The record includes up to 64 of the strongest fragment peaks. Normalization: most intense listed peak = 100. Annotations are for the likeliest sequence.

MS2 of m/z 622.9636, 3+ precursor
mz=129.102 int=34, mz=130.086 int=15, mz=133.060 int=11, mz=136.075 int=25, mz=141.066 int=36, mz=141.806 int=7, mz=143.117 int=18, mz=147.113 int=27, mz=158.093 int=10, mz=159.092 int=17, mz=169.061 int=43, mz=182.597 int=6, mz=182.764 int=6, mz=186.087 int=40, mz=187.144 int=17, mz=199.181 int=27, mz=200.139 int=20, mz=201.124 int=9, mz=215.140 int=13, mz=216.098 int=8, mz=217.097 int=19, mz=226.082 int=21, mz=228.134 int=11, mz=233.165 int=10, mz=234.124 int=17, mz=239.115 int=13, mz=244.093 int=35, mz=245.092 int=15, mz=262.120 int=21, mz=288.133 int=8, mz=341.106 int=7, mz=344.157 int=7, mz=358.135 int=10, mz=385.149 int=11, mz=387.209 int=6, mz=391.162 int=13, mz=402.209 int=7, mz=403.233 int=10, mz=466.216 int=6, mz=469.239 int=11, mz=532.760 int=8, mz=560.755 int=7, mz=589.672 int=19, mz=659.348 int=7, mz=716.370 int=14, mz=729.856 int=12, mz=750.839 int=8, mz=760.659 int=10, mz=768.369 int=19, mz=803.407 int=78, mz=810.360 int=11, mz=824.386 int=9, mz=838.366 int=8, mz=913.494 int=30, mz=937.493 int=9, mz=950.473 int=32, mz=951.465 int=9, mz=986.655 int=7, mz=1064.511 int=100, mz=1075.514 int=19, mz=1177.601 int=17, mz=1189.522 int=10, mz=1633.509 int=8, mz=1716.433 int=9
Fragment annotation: y1-H2O+ at 129.102 | y1-NH3+ at 130.086 | y1+ at 147.113 | a2+ at 158.093 | b2-NH3+ at 169.061 | b2+ at 186.087 | int NEN at 358.135 | int FNE at 391.162 | y7++ at 402.209 | y9++ at 532.760 | y5+ at 659.348 | y6+ at 716.370 | y7+ at 803.407 | y8+ at 950.473 | y9+ at 1064.511 | y10+ at 1177.601
Top hit: ANFNENINFSGHFS[Formyl]LK
How sure: highly likely
Intensity explained: 41%; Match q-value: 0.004; Organism: Flavobacterium johnsoniae; Measured neutral mass: 1865.869 Da; Order not fixed by the main ion series: A1-N2, F3-N6, H12-L15

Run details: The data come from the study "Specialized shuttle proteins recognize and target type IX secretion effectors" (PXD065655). Sample from Flavobacterium johnsoniae. Sample details: strain: CJ1827 (streptomycin-resistant derivative of ATCC 17061); material: cell lysate; medium: Casitone Yeast Extract (CYE); extract: anti-GFP co-immunoprecipitation after DSSO cross-linking. Proteolysis: trypsin. MS used: Q Exactive Plus. Fragment m/z values are singly charged equivalents where a charge could be assigned, and as recorded otherwise.